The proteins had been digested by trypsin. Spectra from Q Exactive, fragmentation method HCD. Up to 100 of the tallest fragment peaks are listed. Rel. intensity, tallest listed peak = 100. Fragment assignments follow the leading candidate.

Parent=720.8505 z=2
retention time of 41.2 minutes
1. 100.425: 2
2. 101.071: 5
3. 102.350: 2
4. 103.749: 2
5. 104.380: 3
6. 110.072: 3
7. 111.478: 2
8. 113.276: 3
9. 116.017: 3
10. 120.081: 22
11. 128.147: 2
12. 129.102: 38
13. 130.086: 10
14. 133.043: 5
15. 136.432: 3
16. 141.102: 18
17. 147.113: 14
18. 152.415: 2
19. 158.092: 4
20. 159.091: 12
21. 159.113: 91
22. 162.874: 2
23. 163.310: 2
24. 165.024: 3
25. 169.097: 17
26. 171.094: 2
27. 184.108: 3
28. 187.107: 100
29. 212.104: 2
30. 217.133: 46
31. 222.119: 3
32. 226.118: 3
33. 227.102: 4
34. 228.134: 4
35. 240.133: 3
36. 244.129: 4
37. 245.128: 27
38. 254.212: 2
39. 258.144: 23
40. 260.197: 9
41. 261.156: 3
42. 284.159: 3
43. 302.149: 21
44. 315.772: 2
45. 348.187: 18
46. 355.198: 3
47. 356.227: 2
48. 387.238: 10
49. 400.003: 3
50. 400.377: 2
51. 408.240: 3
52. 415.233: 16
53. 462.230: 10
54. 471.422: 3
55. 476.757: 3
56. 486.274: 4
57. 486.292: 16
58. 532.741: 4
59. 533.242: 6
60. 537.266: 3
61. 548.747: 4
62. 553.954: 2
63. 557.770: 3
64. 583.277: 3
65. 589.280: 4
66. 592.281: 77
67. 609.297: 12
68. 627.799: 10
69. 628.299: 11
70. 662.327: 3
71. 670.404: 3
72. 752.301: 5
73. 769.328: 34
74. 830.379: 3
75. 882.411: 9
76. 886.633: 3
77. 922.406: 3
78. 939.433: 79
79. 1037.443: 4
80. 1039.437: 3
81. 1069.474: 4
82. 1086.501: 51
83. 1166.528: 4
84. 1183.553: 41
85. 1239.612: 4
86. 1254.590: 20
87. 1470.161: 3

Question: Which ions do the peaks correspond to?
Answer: b2+ 187.11; a2+ 159.11; y8+ 939.43; y10++ 592.28; y9+ 1086.50; int PF-CO 217.13; y10+ 1183.55; y1-H2O+ 129.10; y6+ 769.33; int PF 245.13; b3+ 258.14; imm F 120.08; int PFG 302.15; y11+ 1254.59; y3+ 348.19; b2-H2O+ 169.10; int VAPF 415.23; y1+ 147.11; y5+ 609.30; y11++ isotope 628.30; y11++ 627.80; y4+ 462.23; y1-NH3+ 130.09; y7+ 882.41; imm C(cam) 133.04; y6-NH3+ 752.30; y9-NH3+ 1069.47; y10-NH3+ 1166.53; y2-NH3+ 244.13; y2+ 261.16; y8-NH3+ 922.41; b3-H2O+ 240.13; y10-H2O++ 583.28; b4+ 355.20

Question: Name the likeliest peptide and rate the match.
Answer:
- SVAPFGLC(+57.02)FNSNK: 0.99